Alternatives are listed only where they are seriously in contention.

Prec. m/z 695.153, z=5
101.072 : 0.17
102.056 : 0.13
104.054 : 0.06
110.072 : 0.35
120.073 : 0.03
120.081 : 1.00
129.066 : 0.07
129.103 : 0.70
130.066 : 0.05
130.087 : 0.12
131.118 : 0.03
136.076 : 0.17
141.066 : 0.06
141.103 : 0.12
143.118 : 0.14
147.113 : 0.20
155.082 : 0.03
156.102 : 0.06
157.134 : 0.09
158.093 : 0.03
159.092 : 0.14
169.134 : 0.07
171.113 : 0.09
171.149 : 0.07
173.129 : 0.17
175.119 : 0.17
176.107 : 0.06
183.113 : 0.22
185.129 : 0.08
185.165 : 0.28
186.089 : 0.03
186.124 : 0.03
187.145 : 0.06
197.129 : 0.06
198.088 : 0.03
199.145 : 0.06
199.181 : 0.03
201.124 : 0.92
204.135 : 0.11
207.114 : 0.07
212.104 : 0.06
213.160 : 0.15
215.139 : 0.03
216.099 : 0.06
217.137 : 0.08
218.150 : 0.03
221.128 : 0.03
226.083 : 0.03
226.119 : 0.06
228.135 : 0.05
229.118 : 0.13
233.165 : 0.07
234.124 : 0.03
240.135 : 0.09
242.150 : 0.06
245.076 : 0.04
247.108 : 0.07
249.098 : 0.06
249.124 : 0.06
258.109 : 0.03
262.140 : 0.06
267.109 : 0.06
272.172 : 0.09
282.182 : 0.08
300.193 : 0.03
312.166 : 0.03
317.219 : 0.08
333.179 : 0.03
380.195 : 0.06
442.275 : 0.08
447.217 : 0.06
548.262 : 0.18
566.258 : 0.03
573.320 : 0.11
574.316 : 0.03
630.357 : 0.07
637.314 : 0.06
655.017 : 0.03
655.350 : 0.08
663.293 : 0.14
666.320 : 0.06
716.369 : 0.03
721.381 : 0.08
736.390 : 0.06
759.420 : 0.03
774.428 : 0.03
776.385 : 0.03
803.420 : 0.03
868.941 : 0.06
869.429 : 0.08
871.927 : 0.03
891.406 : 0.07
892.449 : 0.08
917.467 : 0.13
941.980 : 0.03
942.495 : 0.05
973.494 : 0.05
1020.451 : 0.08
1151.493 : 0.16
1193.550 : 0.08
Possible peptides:
  DLQNFLKKENKNEKVIEHIMEDLDTNADK 90%
Modifications: none | Chemical formula: C149H243N41O52S | Monoisotopic mass: 3470.7351 Da | Intensity explained: 46% | Bonds covered: 12 of 28 | Measured neutral mass: 3470.729 Da | Order taken from the database: D1-L2, Q3-K14, V15-I19
Assigned peaks:
101.072  immonium Q
102.056  immonium E
104.054  immonium M
110.072  immonium H
120.081  immonium F
129.103  y_1-H2O
130.087  y_1-NH3
147.113  y_1
201.124  a_2
229.118  b_2
262.140  y_2
333.179  y_3
380.195  internal-IEH
447.217  y_4
548.262  y_5
663.293  y_6
774.428  b_19 3+
776.385  y_7
871.927  y_15 2+
891.406  y_8
1020.451  y_9
1151.493  y_10

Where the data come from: The sample analysed here came from Homo sapiens. Protein digestion was performed with trypsin. Fragmentation method: HCD.